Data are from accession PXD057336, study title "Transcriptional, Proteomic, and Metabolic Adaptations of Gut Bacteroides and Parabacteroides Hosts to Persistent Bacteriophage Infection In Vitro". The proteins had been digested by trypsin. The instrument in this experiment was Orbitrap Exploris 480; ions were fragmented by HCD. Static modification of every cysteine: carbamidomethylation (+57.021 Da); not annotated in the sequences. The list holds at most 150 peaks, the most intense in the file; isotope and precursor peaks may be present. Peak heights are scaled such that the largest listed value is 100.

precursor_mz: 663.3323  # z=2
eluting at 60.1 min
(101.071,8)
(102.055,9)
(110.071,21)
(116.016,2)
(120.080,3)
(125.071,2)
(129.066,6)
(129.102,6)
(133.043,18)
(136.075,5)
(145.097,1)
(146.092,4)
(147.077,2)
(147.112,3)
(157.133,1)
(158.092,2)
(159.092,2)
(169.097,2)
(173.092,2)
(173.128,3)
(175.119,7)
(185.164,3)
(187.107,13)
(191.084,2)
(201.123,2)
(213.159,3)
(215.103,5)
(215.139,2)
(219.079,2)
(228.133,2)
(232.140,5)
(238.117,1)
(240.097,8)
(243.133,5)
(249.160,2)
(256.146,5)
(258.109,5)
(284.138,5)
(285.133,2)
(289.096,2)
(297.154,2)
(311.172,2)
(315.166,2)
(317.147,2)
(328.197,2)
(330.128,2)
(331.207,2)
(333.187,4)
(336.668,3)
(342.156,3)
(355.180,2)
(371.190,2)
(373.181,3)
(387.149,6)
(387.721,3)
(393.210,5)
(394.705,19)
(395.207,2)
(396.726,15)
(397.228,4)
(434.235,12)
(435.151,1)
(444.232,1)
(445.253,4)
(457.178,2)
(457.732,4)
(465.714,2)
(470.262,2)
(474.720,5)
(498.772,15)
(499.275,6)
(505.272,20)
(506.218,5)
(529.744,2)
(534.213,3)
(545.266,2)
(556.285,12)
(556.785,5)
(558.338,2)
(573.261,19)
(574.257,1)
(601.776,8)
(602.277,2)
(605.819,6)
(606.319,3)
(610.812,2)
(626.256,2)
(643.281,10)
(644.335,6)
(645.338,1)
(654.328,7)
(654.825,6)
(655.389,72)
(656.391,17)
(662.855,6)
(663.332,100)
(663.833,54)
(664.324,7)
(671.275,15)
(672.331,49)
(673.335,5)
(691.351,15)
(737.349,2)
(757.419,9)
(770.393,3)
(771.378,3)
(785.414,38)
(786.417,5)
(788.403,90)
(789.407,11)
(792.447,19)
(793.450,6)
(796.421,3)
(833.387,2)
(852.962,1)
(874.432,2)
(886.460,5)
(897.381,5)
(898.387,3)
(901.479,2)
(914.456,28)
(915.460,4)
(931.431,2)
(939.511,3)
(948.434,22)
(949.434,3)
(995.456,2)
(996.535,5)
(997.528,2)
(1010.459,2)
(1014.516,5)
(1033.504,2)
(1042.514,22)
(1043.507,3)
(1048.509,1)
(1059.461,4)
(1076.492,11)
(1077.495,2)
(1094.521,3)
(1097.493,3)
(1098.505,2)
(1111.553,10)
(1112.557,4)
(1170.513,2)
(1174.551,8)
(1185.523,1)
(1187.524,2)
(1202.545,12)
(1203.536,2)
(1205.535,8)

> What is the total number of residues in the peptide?
12 residues long.

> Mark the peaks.
175.119 [y1], 232.140 [y2], 331.207 [y3], 445.253 [y4], 558.338 [y5], 655.389 [y6], 328.197 [y6++], 792.447 [y7], 396.726 [y7++], 939.511 [y8], 470.262 [y8++], 996.535 [y9], 498.772 [y9++], 1111.553 [y10], 556.285 [y10++], 605.819 [y11++], 215.103 [b2], 330.128 [b3], 387.149 [b4], 534.213 [b5], 671.275 [b6], 995.456 [b9], 1094.521 [b10], 158.092 [y1-NH3], 187.107 [a2], 643.281 [a6], 654.328 [precursor-H2O++], 663.332 [precursor++], 342.156 [int. GFH], 110.071 [immonium H], 120.080 [immonium F], 397.228 [y7++ iso1], 499.275 [y9++ iso1], 556.785 [y10++ iso1], 606.319 [y11++ iso1], 654.825 [precursor-H2O++ iso1], 656.391 [y6 iso1], 663.833 [precursor++ iso1], 793.450 [y7 iso1], 1112.557 [y10 iso1]

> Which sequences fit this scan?
#1 DVDGFHPINVGR 99%
Likely co-fragmented peptide: RTDAEVIEQCPWATTGR (3+, m/z 663.99): 333.187 [y3], 373.181 [b3], 434.235 [y4], 505.272 [y5], 573.261 [b5], 672.331 [b6], 691.351 [y6], 785.414 [b7], 788.403 [y7], 914.456 [b8], 948.434 [y8], 1042.514 [b9], 1076.492 [y9], 1202.545 [b10], 1205.535 [y10]